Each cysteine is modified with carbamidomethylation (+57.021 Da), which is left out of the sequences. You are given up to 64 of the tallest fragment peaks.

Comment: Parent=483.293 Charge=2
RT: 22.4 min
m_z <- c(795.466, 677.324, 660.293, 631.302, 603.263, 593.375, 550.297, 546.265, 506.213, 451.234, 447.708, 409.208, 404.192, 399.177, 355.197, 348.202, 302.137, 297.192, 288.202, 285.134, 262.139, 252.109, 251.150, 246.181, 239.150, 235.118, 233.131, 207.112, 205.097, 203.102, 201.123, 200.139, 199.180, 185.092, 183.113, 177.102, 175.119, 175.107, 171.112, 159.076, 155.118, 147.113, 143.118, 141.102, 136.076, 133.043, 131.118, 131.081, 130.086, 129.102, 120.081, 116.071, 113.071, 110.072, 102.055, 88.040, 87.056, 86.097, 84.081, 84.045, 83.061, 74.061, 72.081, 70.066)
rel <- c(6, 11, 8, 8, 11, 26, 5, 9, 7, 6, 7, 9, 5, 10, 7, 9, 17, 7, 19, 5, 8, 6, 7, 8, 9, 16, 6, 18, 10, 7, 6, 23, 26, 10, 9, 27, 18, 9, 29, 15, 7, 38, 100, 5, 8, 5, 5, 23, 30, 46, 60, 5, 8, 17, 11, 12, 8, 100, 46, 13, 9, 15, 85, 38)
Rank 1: AVTTPHIVK (strong, 95%)
Chemical formula: C44H76N12O12
Calculated mass: 964.5706 Da
Share of listed intensity explained: 58%
Bond coverage: 4 of 8
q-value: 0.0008
From protein: ADP-sugar pyrophosphatase (NUDT5, A0A671XDM8)
Location: 9-17
Peak identities:
  70.07 Imm-P
  72.08 Imm-V
  74.06 Imm-T
  84.08 Imm-K-NH3
  86.10 Imm-L/I
  110.07 Imm-H
  129.10 y1-H2O
  130.09 y1-NH3
  143.12 a2
  147.11 y1
  171.11 b2
  175.11 internal-TT-CO
  183.11 internal-VT-H2O
  185.09 internal-TT-H2O
  201.12 internal-VT
  203.10 internal-TT
  235.12 internal-PH
  246.18 y2
  251.15 internal-HI
  297.19 y5++
  348.20 internal-PHI
  355.20 b4-H2O
  593.38 y5
  795.47 y7

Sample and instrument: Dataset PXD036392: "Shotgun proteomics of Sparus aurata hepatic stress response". Source species: Sparus aurata. Recorded for this sample: material: liver; trial: net handling; time: 45 days. Proteins were proteolysed with trypsin. The mass spectrometer was Q Exactive.